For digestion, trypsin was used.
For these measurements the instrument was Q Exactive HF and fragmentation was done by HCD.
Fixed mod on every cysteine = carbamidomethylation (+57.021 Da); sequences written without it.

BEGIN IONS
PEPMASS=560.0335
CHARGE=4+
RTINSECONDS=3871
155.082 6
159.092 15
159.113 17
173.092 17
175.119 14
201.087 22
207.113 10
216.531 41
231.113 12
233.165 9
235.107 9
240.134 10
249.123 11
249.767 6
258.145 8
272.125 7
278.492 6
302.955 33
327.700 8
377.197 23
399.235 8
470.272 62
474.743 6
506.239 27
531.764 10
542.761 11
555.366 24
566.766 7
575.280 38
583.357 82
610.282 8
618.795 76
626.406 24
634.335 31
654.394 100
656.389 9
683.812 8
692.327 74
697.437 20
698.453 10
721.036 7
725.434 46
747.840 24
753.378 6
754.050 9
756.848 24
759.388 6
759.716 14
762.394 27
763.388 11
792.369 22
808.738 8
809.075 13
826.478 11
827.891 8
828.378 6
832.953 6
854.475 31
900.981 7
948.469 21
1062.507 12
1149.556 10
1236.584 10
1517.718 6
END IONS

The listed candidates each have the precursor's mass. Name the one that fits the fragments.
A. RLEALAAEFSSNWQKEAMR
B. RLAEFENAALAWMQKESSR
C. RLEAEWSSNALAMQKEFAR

A. A count of matched b and y ions gives 24 for A, 2 for B and 3 for C.

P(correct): 0.99
Peak identities: imm. W = 159.092, internal-EA-CO = 173.092, y1 = 175.119, internal-EA = 201.087, internal-FS-CO = 207.113, internal-FS = 235.107, internal-KE-H2O = 240.134, internal-KE = 258.145, internal-AAE = 272.125, b6^2 = 327.700, y3 = 377.197, b3 = 399.235, b4 = 470.272, y7^2 = 474.743, y4 = 506.239, y8^2 = 531.764, a5 = 555.366, y9-NH3^2 = 566.766, y9^2 = 575.280, b5 = 583.357, y10-NH3^2 = 610.282, y10^2 = 618.795, y5 = 634.335, b6 = 654.394, y11-NH3^2 = 683.812, y11^2 = 692.327, a7 = 697.437, b7 = 725.434, y12-H2O^2 = 747.840, y12^2 = 756.848, y6 = 762.394, y13^2 = 792.369, a8 = 826.478, y14^2 = 827.891, b8 = 854.475, y7 = 948.469, y8 = 1062.507, y9 = 1149.556, y10 = 1236.584